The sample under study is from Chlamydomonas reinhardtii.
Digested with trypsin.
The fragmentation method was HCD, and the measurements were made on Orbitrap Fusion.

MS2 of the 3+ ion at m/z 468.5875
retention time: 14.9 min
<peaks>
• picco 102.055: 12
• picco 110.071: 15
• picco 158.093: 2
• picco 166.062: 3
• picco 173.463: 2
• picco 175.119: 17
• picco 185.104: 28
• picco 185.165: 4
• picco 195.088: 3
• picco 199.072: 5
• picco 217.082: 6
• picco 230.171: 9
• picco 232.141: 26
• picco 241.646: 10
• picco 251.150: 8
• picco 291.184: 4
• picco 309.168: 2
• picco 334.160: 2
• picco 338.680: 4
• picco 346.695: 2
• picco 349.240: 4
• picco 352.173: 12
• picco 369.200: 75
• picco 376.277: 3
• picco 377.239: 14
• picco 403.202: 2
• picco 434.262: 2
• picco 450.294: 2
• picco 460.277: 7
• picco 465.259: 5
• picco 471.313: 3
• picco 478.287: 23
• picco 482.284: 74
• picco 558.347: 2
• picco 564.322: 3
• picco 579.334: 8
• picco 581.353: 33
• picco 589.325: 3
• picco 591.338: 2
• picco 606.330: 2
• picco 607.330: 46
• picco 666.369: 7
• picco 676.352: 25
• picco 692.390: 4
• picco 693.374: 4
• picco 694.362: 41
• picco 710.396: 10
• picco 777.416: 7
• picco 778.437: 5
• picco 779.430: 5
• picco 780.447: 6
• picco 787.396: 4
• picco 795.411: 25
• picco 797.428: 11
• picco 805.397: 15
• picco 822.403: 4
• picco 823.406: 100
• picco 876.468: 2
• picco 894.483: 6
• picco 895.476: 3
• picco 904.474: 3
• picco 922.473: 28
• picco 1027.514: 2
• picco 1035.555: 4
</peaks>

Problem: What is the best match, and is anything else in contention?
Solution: [TMT6plex]-FTESEVIHGR
Probability: 99%

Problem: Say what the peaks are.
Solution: 102.055 is E immonium; 110.071 is H immonium; 158.093 is y1-NH3; 175.119 is y1; 185.104 is y3^2; 195.088 is int HG; 199.072 is int ES-H2O; 217.082 is int ES; 230.171 is whole tag; 232.141 is y2; 241.646 is y4^2; 251.150 is int IH; 291.184 is y5^2; 346.695 is y6-H2O^2; 349.240 is a1; 352.173 is y3-NH3; 369.200 is y3; 377.239 is b1; 450.294 is a2; 460.277 is b2-H2O; 465.259 is y4-NH3; 478.287 is b2; 482.284 is y4; 564.322 is y5-NH3; 579.334 is a3; 581.353 is y5; 589.325 is b3-H2O; 607.330 is b3; 666.369 is a4; 676.352 is b4-H2O; 692.390 is y6-H2O; 693.374 is y6-NH3; 694.362 is b4; 710.396 is y6; 795.411 is a5; 797.428 is y7; 805.397 is b5-H2O; 823.406 is b5; 894.483 is a6; 922.473 is b6; 1027.514 is y9; 1035.555 is b7